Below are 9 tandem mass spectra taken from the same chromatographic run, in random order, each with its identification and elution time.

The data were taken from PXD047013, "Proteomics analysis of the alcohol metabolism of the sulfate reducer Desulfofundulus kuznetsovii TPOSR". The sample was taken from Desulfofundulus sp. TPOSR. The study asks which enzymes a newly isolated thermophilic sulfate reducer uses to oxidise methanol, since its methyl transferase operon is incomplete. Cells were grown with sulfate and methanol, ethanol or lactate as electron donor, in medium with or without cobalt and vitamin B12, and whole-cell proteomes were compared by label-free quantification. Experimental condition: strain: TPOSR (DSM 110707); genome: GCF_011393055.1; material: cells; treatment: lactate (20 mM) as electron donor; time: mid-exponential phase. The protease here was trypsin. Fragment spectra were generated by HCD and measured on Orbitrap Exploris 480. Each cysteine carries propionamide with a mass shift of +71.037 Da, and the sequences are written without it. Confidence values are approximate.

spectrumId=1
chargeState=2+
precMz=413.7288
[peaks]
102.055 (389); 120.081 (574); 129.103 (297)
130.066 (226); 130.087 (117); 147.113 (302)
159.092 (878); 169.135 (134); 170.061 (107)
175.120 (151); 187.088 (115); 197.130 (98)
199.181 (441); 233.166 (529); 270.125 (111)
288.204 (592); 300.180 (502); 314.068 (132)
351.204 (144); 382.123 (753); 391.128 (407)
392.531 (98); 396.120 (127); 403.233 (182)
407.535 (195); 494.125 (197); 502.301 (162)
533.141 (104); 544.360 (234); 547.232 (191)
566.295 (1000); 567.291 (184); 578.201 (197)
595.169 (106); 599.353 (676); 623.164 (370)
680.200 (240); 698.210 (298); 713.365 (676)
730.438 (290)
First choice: LFGSAGFK
How sure: 98%
Alternatives: none
Ions assigned:
ion	m/z
immonium F	120.081
y(1)-H2O	129.103
y(1)-NH3	130.087
y(1)	147.113
a(2)	233.166
y(3)	351.204
y(6)	566.295
y(7)	713.365
RT: 25.6 min

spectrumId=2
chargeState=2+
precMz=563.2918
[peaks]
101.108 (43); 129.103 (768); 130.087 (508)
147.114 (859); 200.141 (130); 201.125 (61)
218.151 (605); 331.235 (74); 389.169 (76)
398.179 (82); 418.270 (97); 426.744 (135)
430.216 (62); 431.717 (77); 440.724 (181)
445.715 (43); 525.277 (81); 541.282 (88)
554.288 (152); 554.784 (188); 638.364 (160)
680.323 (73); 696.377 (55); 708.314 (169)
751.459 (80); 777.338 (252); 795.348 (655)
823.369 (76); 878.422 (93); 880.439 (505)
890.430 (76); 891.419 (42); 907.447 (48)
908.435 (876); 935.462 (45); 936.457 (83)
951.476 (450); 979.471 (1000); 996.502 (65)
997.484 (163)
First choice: TGDRFMSLAK
How sure: 99%
Alternatives: none
Ions assigned:
ion	m/z
immonium K	101.108
y(1)-H2O	129.103
y(1)-NH3	130.087
y(1)	147.114
y(2)-H2O	200.141
y(2)-NH3	201.125
y(2)	218.151
y(3)	331.235
b(7)-H2O++	389.169
b(7)++	398.179
y(4)	418.270
y(7)++	426.744
b(8)-H2O++	445.715
parent-H2O++	554.288
parent-NH3++	554.784
a(6)	680.323
y(6)	696.377
b(6)	708.314
b(7)-H2O	777.338
b(7)	795.348
a(8)	880.439
b(8)-H2O	890.430
b(8)	908.435
a(9)	951.476
b(9)	979.471
RT: 20.4 min

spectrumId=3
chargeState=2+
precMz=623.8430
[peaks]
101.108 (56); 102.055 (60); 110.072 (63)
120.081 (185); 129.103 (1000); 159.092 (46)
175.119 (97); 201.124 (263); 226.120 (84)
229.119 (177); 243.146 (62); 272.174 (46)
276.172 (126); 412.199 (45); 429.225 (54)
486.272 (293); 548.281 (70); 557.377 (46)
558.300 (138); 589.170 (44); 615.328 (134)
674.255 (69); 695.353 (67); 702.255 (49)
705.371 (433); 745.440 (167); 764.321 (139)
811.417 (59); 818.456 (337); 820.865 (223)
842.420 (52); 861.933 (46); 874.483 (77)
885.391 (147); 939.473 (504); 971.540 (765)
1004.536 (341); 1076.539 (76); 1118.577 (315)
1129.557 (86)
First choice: KNWLFANTPR
How sure: 99%
Alternatives: none
Ions assigned:
ion	m/z
a(1)	101.108
immonium F	120.081
immonium W	159.092
y(1)	175.119
b(2)-NH3	226.120
b(2)	243.146
y(2)	272.174
b(3)-NH3	412.199
b(3)	429.225
y(5)	558.300
parent-NH3++	615.328
y(6)	705.371
y(7)	818.456
y(8)	1004.536
y(9)	1118.577
Probably mixed in: FKPEGMGLIVR (2+), giving b(2) 276.172, y(5) 557.377, y(7) 745.440, y(8) 874.483, y(9) 971.540
RT: 26.8 min

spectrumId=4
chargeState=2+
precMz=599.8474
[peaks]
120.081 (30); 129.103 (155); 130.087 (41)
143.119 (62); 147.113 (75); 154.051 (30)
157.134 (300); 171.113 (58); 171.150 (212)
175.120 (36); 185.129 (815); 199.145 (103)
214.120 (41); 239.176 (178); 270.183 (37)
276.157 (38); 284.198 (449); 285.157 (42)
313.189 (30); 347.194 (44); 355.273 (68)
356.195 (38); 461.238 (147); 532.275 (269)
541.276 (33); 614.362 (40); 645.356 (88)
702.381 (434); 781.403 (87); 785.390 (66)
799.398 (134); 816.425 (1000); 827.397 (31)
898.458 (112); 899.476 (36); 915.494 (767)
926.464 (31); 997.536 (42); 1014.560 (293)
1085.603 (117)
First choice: LAVVNGLANAEK
How sure: 99%
Alternatives: none
Ions assigned:
ion	m/z
y(1)-H2O	129.103
y(1)-NH3	130.087
internal-AV-CO	143.119
y(1)	147.113
a(2)	157.134
internal-AV	171.113
internal-VV-CO	171.150
b(2)	185.129
internal-VV	199.145
internal-VN	214.120
internal-AVV	270.183
y(2)	276.157
b(3)	284.198
internal-NGL	285.157
internal-VVN	313.189
y(3)	347.194
internal-NGLA	356.195
y(4)	461.238
y(5)	532.275
y(6)	645.356
y(7)	702.381
y(8)-NH3	799.398
y(8)	816.425
y(9)	915.494
y(10)-NH3	997.536
y(10)	1014.560
y(11)	1085.603
RT: 23.7 min

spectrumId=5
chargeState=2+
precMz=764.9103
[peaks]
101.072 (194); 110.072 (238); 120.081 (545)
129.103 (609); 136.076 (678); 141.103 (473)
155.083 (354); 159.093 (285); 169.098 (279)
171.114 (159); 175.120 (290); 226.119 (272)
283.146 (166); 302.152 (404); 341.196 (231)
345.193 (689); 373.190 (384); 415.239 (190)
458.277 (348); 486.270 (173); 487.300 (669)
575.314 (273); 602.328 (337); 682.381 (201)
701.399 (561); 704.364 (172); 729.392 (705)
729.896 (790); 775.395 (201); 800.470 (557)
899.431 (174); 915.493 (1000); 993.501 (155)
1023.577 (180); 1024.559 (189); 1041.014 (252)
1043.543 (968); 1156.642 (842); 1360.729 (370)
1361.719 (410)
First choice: APGFLQDVVDAQIR
How sure: 99%
Alternatives: none
Ions assigned:
ion	m/z
immonium Q	101.072
immonium F	120.081
a(2)	141.103
internal-PG	155.083
b(2)	169.098
y(1)	175.120
b(3)	226.119
internal-PGF	302.152
a(4)	345.193
b(4)	373.190
internal-PGFL	415.239
a(5)	458.277
b(5)	486.270
y(4)	487.300
y(5)	602.328
y(6)	701.399
y(13)++	729.392
y(13)++ M+1	729.896
y(7)	800.470
y(8)	915.493
y(9)	1043.543
y(10)	1156.642
y(12)	1360.729
RT: 39.8 min

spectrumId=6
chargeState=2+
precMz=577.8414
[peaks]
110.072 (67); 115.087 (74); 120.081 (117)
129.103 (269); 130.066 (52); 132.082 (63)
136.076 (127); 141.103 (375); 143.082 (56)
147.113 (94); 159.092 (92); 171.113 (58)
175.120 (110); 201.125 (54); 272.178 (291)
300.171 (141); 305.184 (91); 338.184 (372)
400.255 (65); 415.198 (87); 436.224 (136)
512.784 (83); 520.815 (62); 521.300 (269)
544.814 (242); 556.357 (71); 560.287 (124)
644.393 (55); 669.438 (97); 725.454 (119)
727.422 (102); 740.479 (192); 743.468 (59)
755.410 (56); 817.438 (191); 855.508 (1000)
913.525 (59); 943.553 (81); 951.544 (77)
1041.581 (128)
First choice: LWDALRPVGK
How sure: 99%
Alternatives: none
Ions assigned:
ion	m/z
y(1)-H2O	129.103
y(1)	147.113
immonium W	159.092
a(2)	272.178
b(2)	300.171
y(4)	400.255
b(3)	415.198
y(9)-NH3++	512.784
y(9)++	521.300
y(5)	556.357
y(6)	669.438
a(6)	727.422
y(7)	740.479
b(6)	755.410
y(8)	855.508
b(8)	951.544
y(9)	1041.581
RT: 27.0 min

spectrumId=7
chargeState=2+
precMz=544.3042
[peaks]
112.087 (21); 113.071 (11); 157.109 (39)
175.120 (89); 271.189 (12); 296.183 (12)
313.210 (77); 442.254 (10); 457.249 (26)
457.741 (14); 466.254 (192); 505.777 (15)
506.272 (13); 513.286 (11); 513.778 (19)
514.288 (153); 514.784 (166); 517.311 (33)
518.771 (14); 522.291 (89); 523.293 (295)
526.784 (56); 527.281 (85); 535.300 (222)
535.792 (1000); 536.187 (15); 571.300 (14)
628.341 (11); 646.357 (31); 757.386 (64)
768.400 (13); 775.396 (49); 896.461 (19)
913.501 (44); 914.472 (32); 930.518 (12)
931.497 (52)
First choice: RREETLQR
How sure: 99%
Alternatives: none
Ions assigned:
ion	m/z
immonium R-NH3	112.087
y(1)-H2O	157.109
y(1)	175.120
b(2)-NH3	296.183
b(2)	313.210
b(3)	442.254
b(7)++	457.249
y(7)-NH3++	457.741
y(7)++	466.254
y(4)	517.311
parent-H2O++	535.300
parent-NH3++	535.792
b(4)	571.300
y(5)-H2O	628.341
y(5)	646.357
y(6)-H2O	757.386
b(6)-NH3	768.400
y(6)	775.396
b(7)-NH3	896.461
y(7)-NH3	914.472
y(7)	931.497
RT: 7.6 min

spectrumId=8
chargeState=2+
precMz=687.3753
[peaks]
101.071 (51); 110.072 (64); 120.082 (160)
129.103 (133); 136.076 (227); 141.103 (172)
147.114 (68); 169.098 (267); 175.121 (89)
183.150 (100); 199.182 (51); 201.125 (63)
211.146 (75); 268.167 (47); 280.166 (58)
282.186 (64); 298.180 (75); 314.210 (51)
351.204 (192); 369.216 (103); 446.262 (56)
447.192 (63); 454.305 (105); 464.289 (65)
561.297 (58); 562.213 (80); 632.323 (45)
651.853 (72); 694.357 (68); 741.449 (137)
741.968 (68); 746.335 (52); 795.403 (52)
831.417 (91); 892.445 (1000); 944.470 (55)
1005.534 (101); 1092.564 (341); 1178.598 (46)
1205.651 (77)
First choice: APISLPYADDLAK
How sure: 99%
Alternatives: none
Ions assigned:
ion	m/z
y(1)-H2O	129.103
immonium Y	136.076
a(2)	141.103
y(1)	147.114
b(2)	169.098
internal-PI-CO	183.150
y(2)-NH3	201.125
internal-PI	211.146
internal-PIS-H2O	280.166
b(3)	282.186
internal-PIS	298.180
y(3)-NH3	314.210
b(4)-H2O	351.204
b(4)	369.216
y(4)	446.262
internal-PYAD	447.192
b(5)-H2O	464.289
y(5)	561.297
y(6)	632.323
y(12)++	651.853
y(7)	795.403
y(8)	892.445
y(9)	1005.534
y(10)	1092.564
y(11)	1205.651
RT: 32.6 min

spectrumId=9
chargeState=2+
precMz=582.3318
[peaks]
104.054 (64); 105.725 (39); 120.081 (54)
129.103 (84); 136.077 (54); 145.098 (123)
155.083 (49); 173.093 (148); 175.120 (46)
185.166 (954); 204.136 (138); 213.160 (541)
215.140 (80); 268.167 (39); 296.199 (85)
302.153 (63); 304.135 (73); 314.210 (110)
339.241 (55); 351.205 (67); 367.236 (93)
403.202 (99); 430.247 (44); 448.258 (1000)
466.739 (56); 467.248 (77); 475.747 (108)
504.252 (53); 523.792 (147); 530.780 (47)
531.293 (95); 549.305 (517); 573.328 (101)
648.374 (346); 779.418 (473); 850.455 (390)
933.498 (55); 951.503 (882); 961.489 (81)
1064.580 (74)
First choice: VLTAMVTPFGK
How sure: 99%
Alternatives: none
Ions assigned:
ion	m/z
immonium M	104.054
immonium F	120.081
y(1)-H2O	129.103
internal-TA-CO	145.098
internal-TA-H2O	155.083
internal-TA	173.093
a(2)	185.166
y(2)	204.136
b(2)	213.160
internal-LT	215.140
b(3)-H2O	296.199
internal-AMV	302.153
internal-TAM	304.135
b(3)	314.210
y(3)	351.205
b(4)-H2O	367.236
internal-TAMV	403.202
y(4)-H2O	430.247
y(4)	448.258
y(9)-H2O++	467.248
y(10)-H2O++	523.792
y(5)-H2O	531.293
y(5)	549.305
parent-H2O++	573.328
y(6)	648.374
y(7)	779.418
y(8)	850.455
y(9)-H2O	933.498
y(9)	951.503
y(10)	1064.580
RT: 31.6 min